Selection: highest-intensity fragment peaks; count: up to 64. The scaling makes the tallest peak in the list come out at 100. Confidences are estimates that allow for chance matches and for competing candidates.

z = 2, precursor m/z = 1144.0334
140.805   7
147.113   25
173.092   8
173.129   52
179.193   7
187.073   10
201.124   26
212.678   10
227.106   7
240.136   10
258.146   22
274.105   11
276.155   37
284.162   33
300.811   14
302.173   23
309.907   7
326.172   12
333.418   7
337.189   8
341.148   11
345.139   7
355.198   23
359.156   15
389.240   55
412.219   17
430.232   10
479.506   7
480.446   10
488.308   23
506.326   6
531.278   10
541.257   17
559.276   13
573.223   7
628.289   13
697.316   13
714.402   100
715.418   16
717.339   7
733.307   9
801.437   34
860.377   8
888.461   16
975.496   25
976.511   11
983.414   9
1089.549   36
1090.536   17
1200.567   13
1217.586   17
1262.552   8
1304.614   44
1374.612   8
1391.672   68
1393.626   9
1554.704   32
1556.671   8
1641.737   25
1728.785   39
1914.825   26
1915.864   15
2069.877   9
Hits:
  SITAGESSYSSQNSSSPEVIEK (confidence 99%)
Formula: C94H151N25O41
Calculated mass: 2286.0499 Da
Bonds covered: 19 of 21
Measured neutral mass: 2286.052 Da
Annotation:
| m/z | ion |
|---|---|
| 714.402 | y6+ |
| 1391.672 | y13+ |
| 389.240 | y3+ |
| 173.129 | a2+ |
| 1304.614 | y12+ |
| 1728.785 | y16+ |
| 276.155 | y2+ |
| 1089.549 | y10+ |
| 801.437 | y7+ |
| 284.162 | b3-H2O+ |
| 1554.704 | y14+ |
| 1914.825 | y18+ |
| 201.124 | b2+ |
| 975.496 | y9+ |
| 147.113 | y1+ |
| 1641.737 | y15+ |
| 355.198 | b4-H2O+ |
| 488.308 | y4+ |
| 302.173 | b3+ |
| 258.146 | y2-H2O+ |
| 412.219 | b5-H2O+ |
| 1217.586 | y11+ |
| 541.257 | b6-H2O+ |
| 888.461 | y8+ |
| 359.156 | internal-TAGE |
| 1200.567 | y11-NH3+ |
| 559.276 | b6+ |
| 628.289 | b7-H2O+ |
| 326.172 | internal-PEV |
| 274.105 | internal-GES |
| 531.278 | a6+ |
| 430.232 | b5+ |
| 187.073 | internal-GE |
| 2069.877 | y20-NH3+ |
| 983.414 | b10+ |
| 173.092 | internal-TA |
| 1374.612 | y13-NH3+ |
| 345.139 | internal-AGES |

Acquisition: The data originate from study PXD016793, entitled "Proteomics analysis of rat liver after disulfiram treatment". Organism(s): Rattus norvegicus. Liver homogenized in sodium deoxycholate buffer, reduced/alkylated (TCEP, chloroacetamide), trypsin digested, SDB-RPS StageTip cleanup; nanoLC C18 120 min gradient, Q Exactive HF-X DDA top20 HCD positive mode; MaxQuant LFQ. The sample: strain: Sprague-Dawley; material: liver; treatment: none (standard diet alone); dose: 0 mg/kg body weight; medium: standard diet; time: 12 weeks. The digest was prepared with trypsin. Fragmentation: HCD.